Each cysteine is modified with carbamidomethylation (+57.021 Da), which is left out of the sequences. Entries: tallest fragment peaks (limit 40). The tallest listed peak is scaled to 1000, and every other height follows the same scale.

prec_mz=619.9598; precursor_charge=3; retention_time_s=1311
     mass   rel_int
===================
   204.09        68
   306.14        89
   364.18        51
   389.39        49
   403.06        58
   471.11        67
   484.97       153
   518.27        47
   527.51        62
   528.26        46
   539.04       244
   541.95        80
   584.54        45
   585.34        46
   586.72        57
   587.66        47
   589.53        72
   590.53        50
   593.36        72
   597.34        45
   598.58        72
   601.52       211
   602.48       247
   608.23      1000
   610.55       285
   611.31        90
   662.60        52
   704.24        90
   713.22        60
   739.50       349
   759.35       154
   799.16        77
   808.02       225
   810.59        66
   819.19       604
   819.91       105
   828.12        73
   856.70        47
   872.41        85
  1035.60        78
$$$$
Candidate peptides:
1. QDHPHAHYINQTPDGK - 0.99
Chemical formula: C80H116N26O26
Precursor mass error: +1.2 ppm
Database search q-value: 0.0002
From protein: Uncharacterized protein SAV1921 (SAV1921, Q99SW6)
Species: Staphylococcus aureus
Identified fragments: y2 (204.09), b3-17 (364.18), b8-18^2 (484.97), y9^2 (518.27), y14^3 (539.04), y10^2 (586.72), b5-18 (597.34), y13^2 (739.50), y7 (759.35), y14^2 (808.02), b14-18^2 (819.19), b14^2 (828.12), y8 (872.41), y9 (1035.60)

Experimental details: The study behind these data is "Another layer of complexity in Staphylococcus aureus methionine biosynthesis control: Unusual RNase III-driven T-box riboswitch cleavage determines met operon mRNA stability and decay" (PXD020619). Source species: Staphylococcus aureus subsp. aureus str. Newman. The digestion used trypsin. The experiment used CID for fragmentation. Fragment tolerance: 0.5 m/z.